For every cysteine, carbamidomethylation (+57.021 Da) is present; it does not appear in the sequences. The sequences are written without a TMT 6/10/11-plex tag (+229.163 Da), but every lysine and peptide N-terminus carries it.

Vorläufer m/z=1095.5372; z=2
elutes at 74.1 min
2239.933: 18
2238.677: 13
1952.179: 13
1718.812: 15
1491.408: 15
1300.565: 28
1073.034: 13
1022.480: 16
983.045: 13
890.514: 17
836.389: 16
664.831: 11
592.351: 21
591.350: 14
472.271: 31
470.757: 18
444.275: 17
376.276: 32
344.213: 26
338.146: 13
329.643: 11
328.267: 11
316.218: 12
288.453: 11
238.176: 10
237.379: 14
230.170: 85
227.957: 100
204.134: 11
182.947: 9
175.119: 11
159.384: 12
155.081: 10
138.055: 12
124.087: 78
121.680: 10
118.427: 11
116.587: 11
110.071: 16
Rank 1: NQFCGWYDANLSEK
Posterior probability: 99%
Modifications: only the fixed ones; Precursor mass error: -0.9 ppm; Matched intensity: 41%; Backbone bonds with an ion: 7 of 13; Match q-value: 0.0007; Order not fixed by the main ion series: F3-G5, Y7-D8, A9-L11, S12-E13
Fragment assignments: 230.170 [cleaved tag] | 316.218 [a1+] | 344.213 [b1+] | 376.276 [y1+] | 444.275 [a2+] | 472.271 [b2+] | 591.350 [a3+] | 592.351 [y3+] | 836.389 [b5+] | 890.514 [y6+] | 1022.480 [b6+] | 1300.565 [b8+] | 1718.812 [y12+]

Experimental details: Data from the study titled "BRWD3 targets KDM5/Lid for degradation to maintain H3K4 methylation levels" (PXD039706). The sample is from Drosophila melanogaster. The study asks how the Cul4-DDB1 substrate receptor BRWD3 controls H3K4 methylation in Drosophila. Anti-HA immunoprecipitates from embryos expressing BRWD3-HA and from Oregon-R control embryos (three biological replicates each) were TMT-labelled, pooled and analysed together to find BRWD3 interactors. Recorded for this sample: material: embryos; time: 18-24 h after egg laying; extract: anti-HA immunoprecipitation; mixed conditions: BRWD3-HA IP and Oregon-R control IP, 3 replicates each. The protein sample was treated with trypsin for digestion. Instrument and fragmentation method: Orbitrap Fusion, HCD.